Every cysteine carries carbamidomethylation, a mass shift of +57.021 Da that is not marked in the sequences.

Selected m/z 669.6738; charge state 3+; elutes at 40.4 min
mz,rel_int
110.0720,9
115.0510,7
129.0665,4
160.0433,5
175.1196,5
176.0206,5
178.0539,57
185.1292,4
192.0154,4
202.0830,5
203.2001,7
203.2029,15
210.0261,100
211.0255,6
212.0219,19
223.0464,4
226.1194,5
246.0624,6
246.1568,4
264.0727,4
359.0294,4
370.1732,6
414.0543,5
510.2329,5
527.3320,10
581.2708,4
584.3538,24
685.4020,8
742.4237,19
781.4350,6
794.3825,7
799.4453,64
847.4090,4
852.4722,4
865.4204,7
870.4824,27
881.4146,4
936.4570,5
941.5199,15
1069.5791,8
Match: (+43.01)-ASPAGTAGGPGAGAAAGGTGPLAAR, 99%
Molecular formula: C82H135N29O30 | Monoisotopic mass: 2005.9930 Da | Backbone bonds with an ion: 13 of 24 | Precursor neutral mass: 2006.000 Da | Order not fixed by the main ion series: P3-A4, G5-A12, G13-A14, P21-A23
Annotation: y9 at 799.4453, y10 at 870.4824, y6 at 584.3538, y8 at 742.4237, y11 at 941.5199, y5 at 527.3320, y7 at 685.4020, y13 at 1069.5791, b1 at 115.0510, y9-18 at 781.4350, b4 at 370.1732, internal PAG at 226.1194, y1 at 175.1196, b6-18 at 510.2329, b2 at 202.0830, y2 at 246.1568, b7-18 at 581.2708, y10-18 at 852.4722, internal LA at 185.1292, internal AG at 129.0665

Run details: Sampled organism(s): Homo sapiens. Peptides were produced with trypsin as the protease. Fragmentation was done with HCD.